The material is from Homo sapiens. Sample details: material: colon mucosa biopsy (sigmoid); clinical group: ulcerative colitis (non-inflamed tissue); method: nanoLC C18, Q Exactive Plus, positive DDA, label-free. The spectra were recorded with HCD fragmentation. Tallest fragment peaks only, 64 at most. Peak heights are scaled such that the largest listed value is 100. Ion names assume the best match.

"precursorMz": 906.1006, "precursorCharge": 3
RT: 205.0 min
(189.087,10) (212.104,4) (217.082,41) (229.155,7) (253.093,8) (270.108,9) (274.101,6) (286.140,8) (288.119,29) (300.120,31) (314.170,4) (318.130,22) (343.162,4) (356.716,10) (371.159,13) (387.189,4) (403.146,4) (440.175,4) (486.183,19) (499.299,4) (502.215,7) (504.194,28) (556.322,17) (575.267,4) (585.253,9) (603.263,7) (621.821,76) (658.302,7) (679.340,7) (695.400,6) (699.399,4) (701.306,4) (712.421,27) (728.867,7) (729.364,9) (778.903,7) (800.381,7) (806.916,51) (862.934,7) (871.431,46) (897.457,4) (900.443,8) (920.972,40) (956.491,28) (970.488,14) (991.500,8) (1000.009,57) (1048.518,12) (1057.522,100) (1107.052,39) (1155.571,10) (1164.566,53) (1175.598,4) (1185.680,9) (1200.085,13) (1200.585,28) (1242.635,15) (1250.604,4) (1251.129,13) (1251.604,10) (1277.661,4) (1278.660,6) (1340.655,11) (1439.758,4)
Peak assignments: 189.09: a2; 212.10: internal GPG; 217.08: b2; 270.11: internal DTA-H2O; 274.10: internal DSA; 286.14: internal ADV; 288.12: internal DTA; 300.12: b3-H2O; 314.17: internal VVD; 318.13: b3; 356.72: y7++; 371.16: b4-H2O; 387.19: internal TADV; 403.15: internal DTAD; 486.18: b5-H2O; 499.30: y5; 504.19: b5; 556.32: y6; 575.27: a6; 585.25: b6-H2O; 603.26: b6; 621.82: y12++; 679.34: y13++; 695.40: y7-NH3; 712.42: y7; 728.87: y14++; 729.36: y14++ isotope; 806.92: y16++; 871.43: y17++; 897.46: y9-NH3; 920.97: y18++; 956.49: y19++; 991.50: y20-NH3++; 1000.01: y20++; 1048.52: y21-H2O++; 1057.52: y21++; 1107.05: y22++; 1155.57: y23-H2O++; 1164.57: y23++; 1200.09: y24++; 1200.59: y24++ isotope; 1242.64: y12; 1250.60: y25++
Potential peptides:
1. TDTADVDSAVEGVVDAAWSDRGPGGLR	0.99
PTMs: none | Elemental formula: C113H178N34O44 | Theoretical neutral mass: 2715.2736 Da | Error: +2.3 ppm | Backbone bonds with an ion: 16 of 26 | From protein: Aldehyde dehydrogenase family 16 member A1 (ALDH16A1, Q8IZ83) | Stretches of unproven order: T1-D2, G12-V13, A16-D20, P23-R27